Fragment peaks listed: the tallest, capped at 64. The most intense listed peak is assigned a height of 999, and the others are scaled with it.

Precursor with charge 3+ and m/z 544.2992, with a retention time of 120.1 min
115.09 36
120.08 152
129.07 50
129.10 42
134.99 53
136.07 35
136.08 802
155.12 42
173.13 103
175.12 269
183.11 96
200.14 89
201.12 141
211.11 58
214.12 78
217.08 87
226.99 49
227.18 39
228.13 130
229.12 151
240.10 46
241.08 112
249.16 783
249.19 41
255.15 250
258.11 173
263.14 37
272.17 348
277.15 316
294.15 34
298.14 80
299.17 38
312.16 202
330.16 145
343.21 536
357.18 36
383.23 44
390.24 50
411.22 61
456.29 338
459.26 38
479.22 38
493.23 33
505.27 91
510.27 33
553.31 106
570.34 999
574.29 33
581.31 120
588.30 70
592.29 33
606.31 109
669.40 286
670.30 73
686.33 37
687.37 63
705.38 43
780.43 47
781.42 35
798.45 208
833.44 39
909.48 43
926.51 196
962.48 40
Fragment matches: 175.12 -> y1 +R | 272.17 -> y2 +P | 343.21 -> y3 +A | 456.29 -> y4 +L | 570.34 -> y5 +N | 669.40 -> y6 +V | 798.45 -> y7 +E | 926.51 -> y8 +Q | 277.15 -> b2 +YI | 390.24 -> b3 +L | 505.27 -> b4 +D | 606.31 -> b5 +T | 705.38 -> b6 +V | 833.44 -> b7 +Q | 962.48 -> b8 +E | 255.15 -> y2-17 | 553.31 -> y5-17 | 780.43 -> y7-18 | 781.42 -> y7-17 | 909.48 -> y8-17 | 588.30 -> b5-18 | 687.37 -> b6-18 | 249.16 -> a2 | 173.13 -> int(TV-28) | 183.11 -> int(TV-18) | 200.14 -> int(VQ-28) | 201.12 -> int(TV) | 214.12 -> int(VN) | 217.08 -> int(DT) | 227.18 -> int(IL) | 228.13 -> int(VQ) | 229.12 -> int(LD) | 240.10 -> int(QE-18) | 258.11 -> int(QE) | 299.17 -> int(NLA) | 312.16 -> int(LDT-18) | 330.16 -> int(LDT) | 357.18 -> int(VQE) | 136.08 -> imm. Y
Sequence: YILDTVQEVNLAPR
Confidence: 0.99
PTMs: none | Elemental formula: C73H119N19O23 | Calculated monoisotopic mass: 1629.8726 Da | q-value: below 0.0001 | Precursor neutral mass: 1629.876 Da | Residues whose order the peaks leave open: Y1-I2

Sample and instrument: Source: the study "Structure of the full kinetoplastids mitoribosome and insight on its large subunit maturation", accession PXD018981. The study covers Leishmania tarentolae and Trypanosoma cruzi cruzi. Proteolysis was carried out with trypsin. Fragmentation by HCD; spectra measured on Q Exactive.